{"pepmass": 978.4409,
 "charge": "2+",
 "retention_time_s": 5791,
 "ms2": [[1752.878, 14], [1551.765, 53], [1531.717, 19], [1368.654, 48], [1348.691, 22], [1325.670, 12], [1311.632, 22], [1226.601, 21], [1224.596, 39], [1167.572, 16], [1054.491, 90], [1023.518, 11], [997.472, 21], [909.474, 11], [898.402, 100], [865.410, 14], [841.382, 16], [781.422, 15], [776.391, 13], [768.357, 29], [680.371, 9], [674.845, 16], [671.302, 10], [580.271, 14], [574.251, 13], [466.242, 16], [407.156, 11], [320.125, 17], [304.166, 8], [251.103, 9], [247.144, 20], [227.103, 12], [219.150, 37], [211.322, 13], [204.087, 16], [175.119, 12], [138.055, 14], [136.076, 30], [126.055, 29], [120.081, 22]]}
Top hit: SSYSYGSGLGVGGGFSSSSGR
Chance of being right: 0.99
Modifications: none | Molecular formula: C82H122N24O32 | Calculated monoisotopic mass: 1954.8657 Da | Mass error: +0.8 ppm | Share of listed intensity explained: 53% | Cleavages seen: 11 of 20 | Measured neutral mass: 1954.867 Da | Order taken from the database: S1-S4, G13-F15, S16-G20
Annotated peaks: 120.081: imm(F); 136.076: imm(Y); 175.119: y1; 251.103: internal SY; 320.125: b3-H2O; 407.156: b4-H2O; 580.271: y6; 841.382: y9; 898.402: y10; 997.472: y11; 1054.491: y12; 1167.572: y13; 1224.596: y14; 1311.632: y15; 1368.654: y16; 1531.717: y17

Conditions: The sample analysed here came from Homo sapiens. Experimental condition: material: stimulated saliva; extract: LysC and trypsin digest; method: nano-LC C18 reversed phase, Q Exactive HF, top12 DDA HCD. Fragment ions were generated by HCD.